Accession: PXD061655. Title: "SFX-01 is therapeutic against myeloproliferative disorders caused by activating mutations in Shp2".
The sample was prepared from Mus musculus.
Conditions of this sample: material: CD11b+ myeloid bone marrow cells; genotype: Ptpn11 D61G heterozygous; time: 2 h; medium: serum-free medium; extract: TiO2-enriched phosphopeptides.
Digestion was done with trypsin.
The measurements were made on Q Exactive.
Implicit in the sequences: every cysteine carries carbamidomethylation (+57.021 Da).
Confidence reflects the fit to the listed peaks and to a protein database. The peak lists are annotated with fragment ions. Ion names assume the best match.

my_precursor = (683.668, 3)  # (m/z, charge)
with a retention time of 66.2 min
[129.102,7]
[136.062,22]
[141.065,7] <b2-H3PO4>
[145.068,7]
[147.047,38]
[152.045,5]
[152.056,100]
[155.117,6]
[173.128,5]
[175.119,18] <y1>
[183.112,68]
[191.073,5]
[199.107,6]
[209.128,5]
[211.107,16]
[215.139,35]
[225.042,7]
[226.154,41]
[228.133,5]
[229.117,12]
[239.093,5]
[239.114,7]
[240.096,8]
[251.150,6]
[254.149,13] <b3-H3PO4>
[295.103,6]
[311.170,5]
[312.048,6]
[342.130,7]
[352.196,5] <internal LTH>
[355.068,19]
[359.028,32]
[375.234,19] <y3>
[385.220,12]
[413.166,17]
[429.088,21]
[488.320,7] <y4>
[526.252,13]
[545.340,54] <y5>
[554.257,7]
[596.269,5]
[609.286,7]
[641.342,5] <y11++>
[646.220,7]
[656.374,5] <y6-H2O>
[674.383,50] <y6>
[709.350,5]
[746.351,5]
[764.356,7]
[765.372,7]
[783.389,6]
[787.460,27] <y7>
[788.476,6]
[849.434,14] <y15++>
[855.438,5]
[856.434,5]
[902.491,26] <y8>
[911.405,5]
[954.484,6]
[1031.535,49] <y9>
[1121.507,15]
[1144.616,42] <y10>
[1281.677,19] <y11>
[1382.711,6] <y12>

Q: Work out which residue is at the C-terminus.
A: Arginine, written R.

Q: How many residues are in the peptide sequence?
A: Length: 18 residues.

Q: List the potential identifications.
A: AS[+79.9663]LSDLTHLEDIEGLTVR
Probability: 98%
Other contenders: none

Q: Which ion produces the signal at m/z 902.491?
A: It is y8 at m/z 902.491: the last 8 residues (DIEGLTVR), charge 1+.